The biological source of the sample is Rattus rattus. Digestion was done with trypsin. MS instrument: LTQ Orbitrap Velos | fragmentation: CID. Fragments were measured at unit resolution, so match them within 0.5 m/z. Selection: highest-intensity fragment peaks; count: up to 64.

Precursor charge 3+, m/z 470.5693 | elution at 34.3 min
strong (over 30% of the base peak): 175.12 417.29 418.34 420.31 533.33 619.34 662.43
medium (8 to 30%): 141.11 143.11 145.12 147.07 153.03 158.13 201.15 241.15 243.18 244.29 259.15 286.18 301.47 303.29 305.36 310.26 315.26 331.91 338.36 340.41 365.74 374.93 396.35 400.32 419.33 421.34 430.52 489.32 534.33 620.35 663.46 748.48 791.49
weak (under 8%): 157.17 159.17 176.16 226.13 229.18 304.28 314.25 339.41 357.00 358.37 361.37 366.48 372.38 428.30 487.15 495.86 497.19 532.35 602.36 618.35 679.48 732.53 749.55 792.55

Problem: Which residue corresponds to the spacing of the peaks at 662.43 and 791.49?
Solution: The match is glutamate (E): gap 129.06, residue mass 129.04.

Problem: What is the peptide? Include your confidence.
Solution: (+304.21)-QWEETQER (confidence 99%)

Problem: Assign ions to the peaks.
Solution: 157.17 [y1-H2O] | 158.13 [y1-NH3] | 175.12 [y1] | 286.18 [y2-H2O] | 331.91 [y5^2] | 396.35 [y6^2] | 430.52 [b4-H2O^2] | 489.32 [y7^2] | 533.33 [y4] | 534.33 [y4 iso1] | 602.36 [b2-NH3] | 618.35 [b7^2] | 619.34 [b2] | 620.35 [b2 iso1] | 662.43 [y5] | 663.46 [y5 iso1] | 748.48 [b3] | 749.55 [b3 iso1] | 791.49 [y6] | 792.55 [y6 iso1]

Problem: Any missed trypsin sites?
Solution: No missed cleavages.

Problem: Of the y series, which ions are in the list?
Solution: y1, y4, y5, y6 and y7.